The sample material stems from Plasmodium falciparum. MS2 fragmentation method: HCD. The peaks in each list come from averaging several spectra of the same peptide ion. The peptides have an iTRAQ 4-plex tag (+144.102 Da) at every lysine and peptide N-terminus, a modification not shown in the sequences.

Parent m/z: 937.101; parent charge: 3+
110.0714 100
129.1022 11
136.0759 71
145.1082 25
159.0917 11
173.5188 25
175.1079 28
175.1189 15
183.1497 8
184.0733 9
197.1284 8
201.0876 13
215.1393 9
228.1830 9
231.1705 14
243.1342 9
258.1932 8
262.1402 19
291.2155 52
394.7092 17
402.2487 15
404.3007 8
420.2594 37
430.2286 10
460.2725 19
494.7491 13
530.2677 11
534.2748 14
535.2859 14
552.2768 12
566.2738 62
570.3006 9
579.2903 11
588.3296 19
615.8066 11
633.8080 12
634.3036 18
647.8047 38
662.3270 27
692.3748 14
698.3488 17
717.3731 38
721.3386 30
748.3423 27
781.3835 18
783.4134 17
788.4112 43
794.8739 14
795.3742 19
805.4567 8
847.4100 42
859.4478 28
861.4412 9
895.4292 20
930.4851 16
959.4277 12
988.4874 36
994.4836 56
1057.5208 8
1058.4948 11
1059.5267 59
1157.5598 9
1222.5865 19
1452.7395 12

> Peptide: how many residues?
The peptide has 19 residues.

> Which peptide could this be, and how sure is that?
NM(+15.99)IDNVFHYFFYVNM(+15.99)YDEK
Est. probability: 99%

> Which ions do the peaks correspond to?
mz,ion
110.07,immonium H
136.08,immonium Y
145.11,intact tag
291.22,y1
402.25,y2-H2O
420.26,y2
535.29,y3
566.27,b8²⁺
570.30,b4-CH4SO
634.30,b4
647.80,b9²⁺
698.35,y4
721.34,b10²⁺
748.34,b5
781.38,y5-CH4SO
783.41,b6-CH4SO
794.87,b11²⁺
795.37,b11²⁺ isotope
847.41,b6
895.43,y6-CH4SO
930.49,b7-CH4SO
959.43,y6
994.48,b7
1058.49,y7
1157.56,y8-CH4SO

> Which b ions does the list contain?
b4, b5, b6, b7, b8, b9, b10 and b11.

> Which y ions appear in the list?
y1, y2, y3, y4, y6 and y7.